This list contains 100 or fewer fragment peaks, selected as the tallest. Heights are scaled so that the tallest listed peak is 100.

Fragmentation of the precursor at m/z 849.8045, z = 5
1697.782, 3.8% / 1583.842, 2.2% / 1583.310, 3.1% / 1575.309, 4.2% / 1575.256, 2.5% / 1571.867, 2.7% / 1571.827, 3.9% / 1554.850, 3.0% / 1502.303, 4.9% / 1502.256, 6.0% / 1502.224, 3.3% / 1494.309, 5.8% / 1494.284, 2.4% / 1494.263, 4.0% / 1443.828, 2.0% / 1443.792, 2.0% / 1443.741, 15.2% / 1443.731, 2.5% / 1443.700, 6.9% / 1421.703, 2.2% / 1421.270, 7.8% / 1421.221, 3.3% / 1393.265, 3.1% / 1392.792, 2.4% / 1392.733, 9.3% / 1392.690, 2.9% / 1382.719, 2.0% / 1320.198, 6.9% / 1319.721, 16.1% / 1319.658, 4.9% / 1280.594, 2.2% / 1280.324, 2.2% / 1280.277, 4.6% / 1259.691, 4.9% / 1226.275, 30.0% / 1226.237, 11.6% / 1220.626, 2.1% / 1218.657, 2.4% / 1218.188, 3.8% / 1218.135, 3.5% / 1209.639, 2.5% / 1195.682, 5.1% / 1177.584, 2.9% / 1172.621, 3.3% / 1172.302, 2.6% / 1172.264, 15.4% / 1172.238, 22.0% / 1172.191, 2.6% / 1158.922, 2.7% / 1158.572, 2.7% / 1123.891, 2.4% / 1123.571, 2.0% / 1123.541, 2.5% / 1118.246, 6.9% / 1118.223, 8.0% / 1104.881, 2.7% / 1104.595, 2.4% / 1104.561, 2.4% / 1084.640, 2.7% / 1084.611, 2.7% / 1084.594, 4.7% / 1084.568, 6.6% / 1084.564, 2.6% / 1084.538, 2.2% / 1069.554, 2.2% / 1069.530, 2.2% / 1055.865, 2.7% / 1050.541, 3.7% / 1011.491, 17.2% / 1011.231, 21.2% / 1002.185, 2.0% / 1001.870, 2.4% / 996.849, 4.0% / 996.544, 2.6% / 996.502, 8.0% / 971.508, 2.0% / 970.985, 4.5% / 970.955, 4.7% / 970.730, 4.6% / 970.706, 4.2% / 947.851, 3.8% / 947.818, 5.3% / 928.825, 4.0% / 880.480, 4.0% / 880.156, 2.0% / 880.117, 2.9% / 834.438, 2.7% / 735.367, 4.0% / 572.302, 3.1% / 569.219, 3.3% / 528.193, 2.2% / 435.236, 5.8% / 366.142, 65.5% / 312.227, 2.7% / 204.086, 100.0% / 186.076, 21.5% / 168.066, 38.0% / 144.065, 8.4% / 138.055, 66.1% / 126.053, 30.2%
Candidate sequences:
1. VVLVN(+1809.67)TTHKPFDIHVYHPYR, 90%
Chemical formula: C185H286N36O77
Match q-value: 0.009
Precursor neutral mass: 4243.986 Da
Residues the ladder does not order: V1-L3, V4-H8, P10-D12, I13-H14, P18-R20
What each peak is: 138.055 -> HexNAc fragment, 144.065 -> HexNAc fragment, 168.066 -> HexNAc-2H2O, 186.076 -> HexNAc-H2O, 204.086 -> HexNAc, 312.227 -> b_3, 366.142 -> HexHexNAc, 435.236 -> y_3, 528.193 -> Hex2HexNAc, 572.302 -> y_4, 735.367 -> y_5, 834.438 -> y_6, 880.117 -> Y1+++, 928.825 -> Y1+Fuc+++, 947.818 -> Y2+++, 996.502 -> Y2+Fuc+++, 1055.865 -> Y4+++, 1084.568 -> y_8, 1218.135 -> Y0++, 1392.733 -> Y1+Fuc++, 1421.221 -> Y2++, 1443.731 -> y_11, 1494.263 -> Y2+Fuc++, 1502.256 -> Y3++, 1571.827 -> y_12, 1583.310 -> Y4++, 1583.842 -> b_14-H2O

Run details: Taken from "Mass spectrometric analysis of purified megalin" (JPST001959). Taxon: Rattus rattus. Conditions of this sample: extract: purified megalin with co-purified proteins. The protease used was trypsin. For these measurements the instrument was TripleTOF 5600.